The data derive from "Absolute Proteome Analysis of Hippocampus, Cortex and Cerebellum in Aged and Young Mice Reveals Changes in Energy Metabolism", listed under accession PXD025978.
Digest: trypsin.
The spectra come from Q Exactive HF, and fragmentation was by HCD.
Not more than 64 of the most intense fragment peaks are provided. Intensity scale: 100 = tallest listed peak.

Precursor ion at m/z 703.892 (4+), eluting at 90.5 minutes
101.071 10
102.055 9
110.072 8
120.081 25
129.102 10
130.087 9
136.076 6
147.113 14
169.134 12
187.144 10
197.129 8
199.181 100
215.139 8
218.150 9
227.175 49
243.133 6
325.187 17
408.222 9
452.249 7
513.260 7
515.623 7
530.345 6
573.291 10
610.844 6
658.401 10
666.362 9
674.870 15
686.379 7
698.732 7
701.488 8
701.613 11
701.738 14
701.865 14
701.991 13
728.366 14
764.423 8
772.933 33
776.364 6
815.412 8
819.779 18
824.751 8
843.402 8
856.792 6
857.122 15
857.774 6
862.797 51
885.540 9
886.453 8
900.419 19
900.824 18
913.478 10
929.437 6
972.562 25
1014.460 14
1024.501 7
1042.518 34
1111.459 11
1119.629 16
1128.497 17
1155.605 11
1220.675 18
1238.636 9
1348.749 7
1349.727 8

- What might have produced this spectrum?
  LLEGEENRITIPVQTFSNLQIRGGK (prob. 0.99)

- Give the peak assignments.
  Q immonium = 101.07, E immonium = 102.06, F immonium = 120.08, y1-H2O = 129.10, y1-NH3 = 130.09, y1 = 147.11, PV-CO internal = 169.13, IT-CO internal = 187.14, PV internal = 197.13, a2 = 199.18, IT internal = 215.14, b2 = 227.18, LE internal = 243.13, PVQ internal = 325.19, y14 3+ = 515.62, y5 = 530.35, y11 2+ = 610.84, y6 = 658.40, y12-NH3 2+ = 666.36, y12 2+ = 674.87, y14-NH3 2+ = 764.42, y14 2+ = 772.93, y22 3+ = 819.78, y23 3+ = 862.80, y8 = 885.54, y9 = 972.56, y10 = 1119.63, b10 = 1155.61, y11 = 1220.68, y12 = 1348.75

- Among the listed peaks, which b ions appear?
  b2 and b10.